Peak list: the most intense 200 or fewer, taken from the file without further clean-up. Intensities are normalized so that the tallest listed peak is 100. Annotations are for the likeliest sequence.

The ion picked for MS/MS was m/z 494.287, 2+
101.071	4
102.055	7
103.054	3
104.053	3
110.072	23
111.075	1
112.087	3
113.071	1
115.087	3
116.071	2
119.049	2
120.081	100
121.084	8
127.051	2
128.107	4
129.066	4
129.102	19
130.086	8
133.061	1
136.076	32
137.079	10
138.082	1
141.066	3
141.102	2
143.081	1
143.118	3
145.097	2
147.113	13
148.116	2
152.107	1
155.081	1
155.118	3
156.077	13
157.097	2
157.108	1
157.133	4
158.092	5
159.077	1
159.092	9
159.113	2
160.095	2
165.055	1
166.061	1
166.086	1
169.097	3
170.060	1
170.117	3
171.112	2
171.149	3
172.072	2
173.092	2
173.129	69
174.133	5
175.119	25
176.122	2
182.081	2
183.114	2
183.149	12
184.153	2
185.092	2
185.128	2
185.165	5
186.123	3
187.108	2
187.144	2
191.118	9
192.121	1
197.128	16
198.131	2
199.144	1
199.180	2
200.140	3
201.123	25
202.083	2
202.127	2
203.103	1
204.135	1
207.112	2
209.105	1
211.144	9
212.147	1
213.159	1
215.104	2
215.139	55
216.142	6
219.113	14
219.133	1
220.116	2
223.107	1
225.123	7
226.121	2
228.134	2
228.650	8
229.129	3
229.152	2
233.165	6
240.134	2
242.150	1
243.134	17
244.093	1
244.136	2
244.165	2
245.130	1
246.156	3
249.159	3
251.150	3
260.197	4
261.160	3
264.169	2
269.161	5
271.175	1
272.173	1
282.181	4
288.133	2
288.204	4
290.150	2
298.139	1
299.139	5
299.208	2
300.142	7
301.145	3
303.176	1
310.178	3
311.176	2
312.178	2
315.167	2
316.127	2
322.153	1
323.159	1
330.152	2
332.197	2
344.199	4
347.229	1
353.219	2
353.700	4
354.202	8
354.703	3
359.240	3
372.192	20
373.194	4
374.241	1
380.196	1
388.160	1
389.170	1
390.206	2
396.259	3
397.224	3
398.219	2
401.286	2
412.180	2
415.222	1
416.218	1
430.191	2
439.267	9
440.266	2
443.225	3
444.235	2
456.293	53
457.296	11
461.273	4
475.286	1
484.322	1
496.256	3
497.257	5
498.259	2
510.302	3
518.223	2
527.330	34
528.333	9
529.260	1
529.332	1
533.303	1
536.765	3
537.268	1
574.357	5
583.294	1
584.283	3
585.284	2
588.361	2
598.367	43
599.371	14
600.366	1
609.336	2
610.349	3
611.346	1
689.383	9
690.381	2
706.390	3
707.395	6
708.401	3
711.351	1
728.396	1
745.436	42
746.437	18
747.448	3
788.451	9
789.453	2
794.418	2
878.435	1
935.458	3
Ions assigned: 175.119 y1 +R, 246.156 y2 +A, 359.240 y3 +I, 456.293 y4 +P, 228.650 y4 2+, 527.330 y5 +A, 264.169 y5 2+, 598.367 y6 +A, 745.436 y7 +F, 243.134 b2 +EL, 390.206 b3 +F, 157.108 y1-H2O, 158.092 y1-NH3, 229.129 y2-NH3, 439.267 y4-NH3, 510.302 y5-NH3, 225.123 b2-H2O, 372.192 b3-H2O, 443.225 b4-H2O, 102.055 a1, 215.139 a2, 115.087 int(AA-CO), 141.102 int(AP-CO), 143.081 int(AA), 157.133 int(IA-CO), 169.097 int(AP), 183.149 int(PI-CO), 185.128 int(IA), 191.118 int(FA-CO), 211.144 int(PI), 219.113 int(FA), 233.165 int(LF-CO), 240.134 int(AAP), 261.160 int(LF), 282.181 int(API), 290.150 int(FAA), 332.197 int(LFA), 353.219 int(AAPI), 112.087 imm R-NH3, 120.081 imm F, 121.084 imm F isotope, 176.122 y1 isotope, 184.153 int(PI-CO) isotope, 192.121 int(FA-CO) isotope, 212.147 int(PI) isotope, 216.142 a2 isotope, 220.116 int(FA) isotope, 229.152 y4 2+ isotope, 244.136 b2 isotope, 373.194 b3-H2O isotope, 457.296 y4 isotope, 528.333 y5 isotope, 529.332 y5 2nd isotope, 599.371 y6 isotope, 746.437 y7 isotope
Best hit: ELFAAPIAR - confident
Modifications: none
Formula: C46H74N12O12
Monoisotopic mass: 986.5549 Da
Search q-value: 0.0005
From protein: Phosphoglycerate kinase (Pgk, Q01604)
Location: 320-328
Taxon: Drosophila melanogaster
Measured neutral mass: 986.559 Da
Order not fixed by the main ion series: E1-L2

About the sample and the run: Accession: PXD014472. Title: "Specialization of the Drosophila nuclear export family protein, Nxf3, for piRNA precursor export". The specimen is from Drosophila melanogaster. Ovaries from about 100 w1118 flies lysed in RIPA buffer, Nxf3 immunoprecipitated with an antibody on protein A/G magnetic beads, trypsin-digested on beads, analysed on a Q Exactive HF and searched with SequestHT in Proteome Discoverer 2.2. Sample conditions: strain: w1118; material: ovary; genotype: wild type (control); time: 3-5 days old; treatment: Nxf3 immunoprecipitation; extract: anti-Nxf3 immunoprecipitate, on-bead trypsin digest. Proteins were proteolysed with trypsin. Instrument: Q Exactive HF; fragmentation: HCD.